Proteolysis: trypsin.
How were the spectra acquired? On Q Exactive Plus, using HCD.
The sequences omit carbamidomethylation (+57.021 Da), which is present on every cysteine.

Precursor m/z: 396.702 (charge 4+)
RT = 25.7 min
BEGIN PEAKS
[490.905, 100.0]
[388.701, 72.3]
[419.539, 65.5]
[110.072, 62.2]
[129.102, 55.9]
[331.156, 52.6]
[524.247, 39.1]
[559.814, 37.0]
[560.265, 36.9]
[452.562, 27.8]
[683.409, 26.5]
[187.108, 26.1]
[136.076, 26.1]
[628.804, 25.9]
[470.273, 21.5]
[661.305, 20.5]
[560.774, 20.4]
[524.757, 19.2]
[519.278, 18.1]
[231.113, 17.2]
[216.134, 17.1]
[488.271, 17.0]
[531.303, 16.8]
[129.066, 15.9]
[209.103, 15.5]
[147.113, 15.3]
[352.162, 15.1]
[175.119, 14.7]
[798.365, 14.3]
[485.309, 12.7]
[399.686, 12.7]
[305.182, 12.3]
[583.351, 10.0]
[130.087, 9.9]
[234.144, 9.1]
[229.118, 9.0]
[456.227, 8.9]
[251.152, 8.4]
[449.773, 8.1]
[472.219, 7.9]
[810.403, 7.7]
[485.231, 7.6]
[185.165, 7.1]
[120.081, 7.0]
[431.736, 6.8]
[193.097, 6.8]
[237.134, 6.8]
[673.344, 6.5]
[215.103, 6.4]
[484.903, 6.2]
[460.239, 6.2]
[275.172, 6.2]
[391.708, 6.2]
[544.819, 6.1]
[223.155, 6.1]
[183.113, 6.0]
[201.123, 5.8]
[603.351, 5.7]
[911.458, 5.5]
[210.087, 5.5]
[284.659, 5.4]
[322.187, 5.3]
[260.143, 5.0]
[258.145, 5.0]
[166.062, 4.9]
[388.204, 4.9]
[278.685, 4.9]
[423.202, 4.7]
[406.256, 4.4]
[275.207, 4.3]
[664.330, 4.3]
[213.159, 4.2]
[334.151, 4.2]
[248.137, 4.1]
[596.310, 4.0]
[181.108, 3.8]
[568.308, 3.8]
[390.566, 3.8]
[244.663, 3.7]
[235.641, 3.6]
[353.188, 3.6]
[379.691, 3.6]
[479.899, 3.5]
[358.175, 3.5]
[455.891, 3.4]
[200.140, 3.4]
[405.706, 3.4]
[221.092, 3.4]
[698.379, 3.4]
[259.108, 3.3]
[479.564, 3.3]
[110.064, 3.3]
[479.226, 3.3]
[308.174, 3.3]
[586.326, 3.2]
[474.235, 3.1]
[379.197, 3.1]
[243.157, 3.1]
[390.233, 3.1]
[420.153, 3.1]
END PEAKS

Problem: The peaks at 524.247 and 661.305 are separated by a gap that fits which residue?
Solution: Delta = 137.058; match: histidine (H) (residue mass 137.059).

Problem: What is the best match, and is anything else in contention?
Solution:
* IDVHAHIHHGYER (confidence 0.99)

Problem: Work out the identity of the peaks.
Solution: 110.072 imm H, 136.076 imm Y, 175.119 y1+, 181.108 internal HA-CO, 187.108 internal DV-CO, 193.097 internal GY-CO, 201.123 a2+, 209.103 internal HA, 215.103 internal DV, 221.092 internal GY, 223.155 internal HI-CO, 229.118 b2+, 237.134 internal VH, 251.152 internal HI, 308.174 internal VHA, 322.187 internal AHI, 331.156 y5++, 352.162 internal DVH, 399.686 y6++, 419.539 y10+++, 423.202 internal DVHA, 452.562 y11+++, 456.227 y7++, 490.905 y12+++, 524.247 y4+, 524.757 y8++, 628.804 y10++, 661.305 y5+, 673.344 b6+, 798.365 y6+

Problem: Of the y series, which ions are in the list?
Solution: y1, y4, y5, y6, y7, y8, y10, y11 and y12.